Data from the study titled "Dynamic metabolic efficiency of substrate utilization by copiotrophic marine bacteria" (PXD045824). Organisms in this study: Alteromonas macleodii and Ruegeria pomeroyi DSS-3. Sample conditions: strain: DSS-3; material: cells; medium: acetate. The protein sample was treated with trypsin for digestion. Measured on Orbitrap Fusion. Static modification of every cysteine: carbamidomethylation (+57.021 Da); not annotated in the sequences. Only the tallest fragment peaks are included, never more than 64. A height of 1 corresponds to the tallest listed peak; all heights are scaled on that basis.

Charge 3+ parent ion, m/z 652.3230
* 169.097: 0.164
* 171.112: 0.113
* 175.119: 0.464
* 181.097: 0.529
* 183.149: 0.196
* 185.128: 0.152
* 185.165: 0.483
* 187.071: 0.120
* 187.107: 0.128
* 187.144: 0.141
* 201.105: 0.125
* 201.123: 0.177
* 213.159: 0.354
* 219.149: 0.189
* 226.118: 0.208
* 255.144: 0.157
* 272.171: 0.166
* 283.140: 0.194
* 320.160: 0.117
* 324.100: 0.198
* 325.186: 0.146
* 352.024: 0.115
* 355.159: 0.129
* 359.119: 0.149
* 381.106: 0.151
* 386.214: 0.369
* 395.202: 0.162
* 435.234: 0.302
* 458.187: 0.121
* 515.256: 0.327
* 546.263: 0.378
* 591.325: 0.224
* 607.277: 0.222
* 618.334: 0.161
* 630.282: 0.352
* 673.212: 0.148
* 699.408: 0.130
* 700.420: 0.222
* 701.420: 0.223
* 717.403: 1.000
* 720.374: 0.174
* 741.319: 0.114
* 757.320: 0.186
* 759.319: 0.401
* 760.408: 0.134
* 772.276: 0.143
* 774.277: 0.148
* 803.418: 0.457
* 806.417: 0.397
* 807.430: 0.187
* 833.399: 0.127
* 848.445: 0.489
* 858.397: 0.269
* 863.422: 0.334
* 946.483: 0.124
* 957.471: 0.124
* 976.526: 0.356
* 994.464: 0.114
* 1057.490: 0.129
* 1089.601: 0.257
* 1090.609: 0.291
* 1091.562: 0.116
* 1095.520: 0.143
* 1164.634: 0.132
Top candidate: HNGEAFTPANIGQQLAMR
Probability: 0.60
Not ruled out: something unlisted - 0.40
Observed mass: 1953.947 Da
Peak labels:
* 169.097: 0.164 "unknown"
* 171.112: 0.113 "unknown"
* 175.119: 0.464 "y1"
* 181.097: 0.529 "unknown"
* 183.149: 0.196 "unknown"
* 185.128: 0.152 "unknown"
* 185.165: 0.483 "unknown"
* 187.071: 0.120 "unknown"
* 187.107: 0.128 "unknown"
* 187.144: 0.141 "unknown"
* 201.105: 0.125 "unknown"
* 201.123: 0.177 "unknown"
* 213.159: 0.354 "unknown"
* 219.149: 0.189 "unknown"
* 226.118: 0.208 "unknown"
* 255.144: 0.157 "unknown"
* 272.171: 0.166 "unknown"
* 283.140: 0.194 "unknown"
* 320.160: 0.117 "unknown"
* 324.100: 0.198 "unknown"
* 325.186: 0.146 "unknown"
* 352.024: 0.115 "unknown"
* 355.159: 0.129 "unknown"
* 359.119: 0.149 "unknown"
* 381.106: 0.151 "unknown"
* 386.214: 0.369 "unknown"
* 395.202: 0.162 "unknown"
* 435.234: 0.302 "unknown"
* 458.187: 0.121 "unknown"
* 515.256: 0.327 "unknown"
* 546.263: 0.378 "unknown"
* 591.325: 0.224 "unknown"
* 607.277: 0.222 "unknown"
* 618.334: 0.161 "y5"
* 630.282: 0.352 "unknown"
* 673.212: 0.148 "unknown"
* 699.408: 0.130 "unknown"
* 700.420: 0.222 "unknown"
* 701.420: 0.223 "unknown"
* 717.403: 1.000 "unknown"
* 720.374: 0.174 "unknown"
* 741.319: 0.114 "unknown"
* 757.320: 0.186 "b7"
* 759.319: 0.401 "unknown"
* 760.408: 0.134 "unknown"
* 772.276: 0.143 "unknown"
* 774.277: 0.148 "unknown"
* 803.418: 0.457 "y7"
* 806.417: 0.397 "unknown"
* 807.430: 0.187 "unknown"
* 833.399: 0.127 "unknown"
* 848.445: 0.489 "unknown"
* 858.397: 0.269 "unknown"
* 863.422: 0.334 "unknown"
* 946.483: 0.124 "unknown"
* 957.471: 0.124 "unknown"
* 976.526: 0.356 "unknown"
* 994.464: 0.114 "unknown"
* 1057.490: 0.129 "unknown"
* 1089.601: 0.257 "unknown"
* 1090.609: 0.291 "unknown"
* 1091.562: 0.116 "unknown"
* 1095.520: 0.143 "unknown"
* 1164.634: 0.132 "unknown"